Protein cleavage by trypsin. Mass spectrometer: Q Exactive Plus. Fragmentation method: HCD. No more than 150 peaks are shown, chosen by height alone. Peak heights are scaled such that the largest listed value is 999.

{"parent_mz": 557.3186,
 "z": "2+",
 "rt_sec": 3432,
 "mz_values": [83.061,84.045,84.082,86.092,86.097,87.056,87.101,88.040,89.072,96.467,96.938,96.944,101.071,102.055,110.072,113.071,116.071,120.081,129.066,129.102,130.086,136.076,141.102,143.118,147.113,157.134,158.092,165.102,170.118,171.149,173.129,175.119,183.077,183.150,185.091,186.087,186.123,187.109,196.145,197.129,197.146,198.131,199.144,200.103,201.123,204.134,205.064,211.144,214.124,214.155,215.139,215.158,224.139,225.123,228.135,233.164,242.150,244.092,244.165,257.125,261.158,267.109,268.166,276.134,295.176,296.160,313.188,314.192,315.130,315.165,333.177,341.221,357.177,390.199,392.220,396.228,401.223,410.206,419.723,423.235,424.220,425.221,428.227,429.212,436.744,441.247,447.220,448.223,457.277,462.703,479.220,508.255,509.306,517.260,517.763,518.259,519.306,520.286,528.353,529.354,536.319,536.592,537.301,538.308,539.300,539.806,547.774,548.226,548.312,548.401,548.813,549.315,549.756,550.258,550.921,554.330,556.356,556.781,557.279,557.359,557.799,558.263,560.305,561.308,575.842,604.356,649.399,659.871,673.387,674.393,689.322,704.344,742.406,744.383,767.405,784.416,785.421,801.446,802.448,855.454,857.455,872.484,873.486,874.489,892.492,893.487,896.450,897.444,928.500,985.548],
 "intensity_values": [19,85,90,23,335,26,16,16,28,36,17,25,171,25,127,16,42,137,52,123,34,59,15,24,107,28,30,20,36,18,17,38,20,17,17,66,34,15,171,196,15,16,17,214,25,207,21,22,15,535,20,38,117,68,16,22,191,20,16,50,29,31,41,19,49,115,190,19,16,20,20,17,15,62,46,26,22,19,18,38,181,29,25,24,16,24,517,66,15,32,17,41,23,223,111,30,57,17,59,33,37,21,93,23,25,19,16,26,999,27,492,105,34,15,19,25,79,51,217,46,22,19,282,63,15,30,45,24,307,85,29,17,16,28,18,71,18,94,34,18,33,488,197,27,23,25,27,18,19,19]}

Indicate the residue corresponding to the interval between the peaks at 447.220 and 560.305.
With a residue mass of 113.084, leucine or isoleucine (L/I) matches the gap of 113.085.

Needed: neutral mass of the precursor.
From (m/z − 1.00728) × 2 we get 1112.623 Da.

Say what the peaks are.
mz,ion
84.045,Imm-E-H2O
84.082,Imm-K-NH3
86.097,Imm-L/I
87.101,Imm-L/I 13C
101.071,a1
102.055,Imm-E
129.102,y1-H2O
130.086,y1-NH3
147.113,y1
186.123,y2-H2O
187.109,y2-NH3
200.103,AQ internal
204.134,y2
214.155,a2
215.158,a2 13C
224.139,b2-H2O
225.123,b2-NH3
228.135,IGG internal
242.150,b2
244.092,GGE internal
295.176,b3-H2O
296.160,b3-NH3
313.188,b3
314.192,b3 13C
315.165,y3-H2O
333.177,y3
341.221,LIGG internal
357.177,IGGE internal
390.199,y4
392.220,y8-H2O²⁺
401.223,y8²⁺
423.235,b4-H2O
424.220,b4-NH3
425.221,b4-NH3 13C
429.212,y5-H2O
436.744,y9²⁺
441.247,b4
447.220,y5
448.223,y5 13C
536.319,b5-H2O
537.301,b5-NH3
538.308,b5-NH3 13C
548.312,precursor-H2O²⁺
548.813,precursor-H2O²⁺ 13C
549.315,precursor-H2O²⁺ 13C2
554.330,b5
560.305,y6
561.308,y6 13C
649.399,b6-H2O
673.387,y7
674.393,y7 13C
784.416,y8-NH3
785.421,y8-NH3 13C
801.446,y8
802.448,y8 13C
855.454,y9-NH3
872.484,y9
873.486,y9 13C
874.489,y9 13C2
892.492,b9-H2O

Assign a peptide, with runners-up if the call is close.
QIAQLIGGEGK (0.99)

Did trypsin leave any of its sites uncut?
None were missed.